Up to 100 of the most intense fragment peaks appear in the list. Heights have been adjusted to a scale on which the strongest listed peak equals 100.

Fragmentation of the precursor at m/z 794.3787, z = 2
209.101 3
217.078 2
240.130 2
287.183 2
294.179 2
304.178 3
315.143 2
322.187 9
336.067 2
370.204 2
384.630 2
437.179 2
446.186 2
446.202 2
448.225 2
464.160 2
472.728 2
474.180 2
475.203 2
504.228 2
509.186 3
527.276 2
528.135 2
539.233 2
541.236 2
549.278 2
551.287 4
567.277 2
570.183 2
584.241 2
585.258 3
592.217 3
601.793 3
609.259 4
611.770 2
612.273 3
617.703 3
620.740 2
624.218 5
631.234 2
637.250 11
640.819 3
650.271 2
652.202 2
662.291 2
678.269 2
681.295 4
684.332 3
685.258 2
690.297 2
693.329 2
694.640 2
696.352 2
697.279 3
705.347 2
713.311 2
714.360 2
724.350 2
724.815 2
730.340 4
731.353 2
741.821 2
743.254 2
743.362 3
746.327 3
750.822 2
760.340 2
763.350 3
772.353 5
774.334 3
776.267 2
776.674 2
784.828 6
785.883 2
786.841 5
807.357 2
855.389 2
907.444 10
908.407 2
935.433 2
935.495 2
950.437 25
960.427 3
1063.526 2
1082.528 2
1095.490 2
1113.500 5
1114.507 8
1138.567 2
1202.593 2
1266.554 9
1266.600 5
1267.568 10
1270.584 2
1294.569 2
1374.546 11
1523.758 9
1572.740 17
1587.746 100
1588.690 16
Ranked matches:
1. HALPM(+15.99)DPNSDSLFK	strong
Formula: C69H106N18O23S; Matched intensity: 35%; Bond coverage: 6 of 13; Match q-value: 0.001; Order not shown by the fragments: H1-A2, M5-D6, P7-N8, S9-L12, F13-K14
Peaks accounted for: 209.101 b2; 294.179 y2; 304.178 b3-H2O; 322.187 b3; 585.258 y10^2+; 681.295 b6; 696.352 y6; 760.340 b7-H2O; 907.444 y8; 1266.554 y11; 1267.568 y11 13C; 1294.569 b12; 1587.746 prec

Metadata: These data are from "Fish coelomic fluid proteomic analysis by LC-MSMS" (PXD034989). enzyme=trypsin. Acquisition was done on timsTOF Pro.